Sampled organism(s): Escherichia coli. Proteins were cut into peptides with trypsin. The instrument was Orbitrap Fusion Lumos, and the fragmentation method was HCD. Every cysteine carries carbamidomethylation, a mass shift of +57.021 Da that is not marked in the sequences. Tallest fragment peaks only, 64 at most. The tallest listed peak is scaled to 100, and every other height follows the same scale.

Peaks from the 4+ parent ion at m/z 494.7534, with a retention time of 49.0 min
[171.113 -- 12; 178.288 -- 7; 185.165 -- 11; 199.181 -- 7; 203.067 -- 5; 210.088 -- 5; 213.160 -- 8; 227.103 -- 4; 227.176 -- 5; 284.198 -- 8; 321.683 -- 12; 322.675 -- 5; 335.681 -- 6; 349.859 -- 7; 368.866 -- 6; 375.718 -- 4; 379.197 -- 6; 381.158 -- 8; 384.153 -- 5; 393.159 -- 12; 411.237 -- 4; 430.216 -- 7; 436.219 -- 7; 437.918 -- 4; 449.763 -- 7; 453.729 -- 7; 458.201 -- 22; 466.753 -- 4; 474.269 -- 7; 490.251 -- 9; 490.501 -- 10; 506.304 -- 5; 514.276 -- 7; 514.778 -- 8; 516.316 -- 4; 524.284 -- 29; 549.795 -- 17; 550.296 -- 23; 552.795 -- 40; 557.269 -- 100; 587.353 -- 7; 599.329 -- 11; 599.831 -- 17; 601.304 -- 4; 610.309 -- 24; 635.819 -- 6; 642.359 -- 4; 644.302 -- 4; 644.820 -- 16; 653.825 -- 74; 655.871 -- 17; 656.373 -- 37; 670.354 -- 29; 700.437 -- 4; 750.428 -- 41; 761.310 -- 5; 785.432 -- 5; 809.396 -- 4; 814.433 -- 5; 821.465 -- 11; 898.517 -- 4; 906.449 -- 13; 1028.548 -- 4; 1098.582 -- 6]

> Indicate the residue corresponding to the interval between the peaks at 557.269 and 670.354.
The observed gap, 113.085, agrees with the residue mass of leucine or isoleucine (L/I), 113.084.

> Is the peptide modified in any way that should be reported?
No, none.

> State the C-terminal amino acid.
R, arginine.

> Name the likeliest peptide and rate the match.
ERGDVISDGPEAPHDILR
Confidence in the match: 0.99

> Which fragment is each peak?
516.316 y4; 750.428 y6; 375.718 y6 2+; 821.465 y7; 411.237 y7 2+; 524.284 y9 2+; 349.859 y9 3+; 552.795 y10 2+; 368.866 y10 3+; 610.309 y11 2+; 653.825 y12 2+; 436.219 y12 3+; 458.201 b4; 557.269 b5; 670.354 b6; 335.681 b6 2+; 379.197 b7 2+; 601.304 b17 3+; 466.753 y8-H2O 2+; 644.820 y12-H2O 2+; 642.359 a6; 490.251 precursor-H2O 4+; 490.501 precursor-NH3 4+; 185.165 internal VI-CO; 199.181 internal IL-CO; 203.067 internal SD; 213.160 internal VI; 227.103 internal PE; 227.176 internal IL